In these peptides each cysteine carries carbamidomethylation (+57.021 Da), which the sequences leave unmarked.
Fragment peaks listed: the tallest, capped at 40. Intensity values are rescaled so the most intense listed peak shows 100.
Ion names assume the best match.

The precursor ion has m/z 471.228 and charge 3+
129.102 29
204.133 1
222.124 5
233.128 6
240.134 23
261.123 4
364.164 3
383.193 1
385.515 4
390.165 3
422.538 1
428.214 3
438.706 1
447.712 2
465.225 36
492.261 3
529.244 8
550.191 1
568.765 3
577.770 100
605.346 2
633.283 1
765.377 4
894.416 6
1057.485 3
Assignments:
- 204.133: y2 +GK
- 364.164: y3 +C
- 492.261: y4 +K
- 605.346: y5 +I
- 765.377: y6 +C
- 383.193: y6^2
- 894.416: y7 +E
- 447.712: y7^2
- 1057.485: y8 +Y
- 529.244: y8^2
- 577.770: y9^2 +P
- 385.515: y9^3
- 428.214: y10^3 +K
- 633.283: b10^2
- 129.102: y1-H2O
- 438.706: y7-H2O^2
- 568.765: y9-H2O^2
- 240.134: b2-H2O
- 465.225: p-H2O^3
- 233.128: internal-PY-CO
- 261.123: internal-PY
- 390.165: internal-PYE
Best match: EKPYECIKCGK (near certain)
Chemical formula: C60H98N16O19S2
Monoisotopic mass: 1410.6636 Da
Explained intensity: 97%
Backbone bonds with an ion: 10 of 10
Precursor neutral mass: 1410.662 Da

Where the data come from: Recorded for this sample: run type: standard. The peptide ions were fragmented by HCD. The peptides are synthetic standards.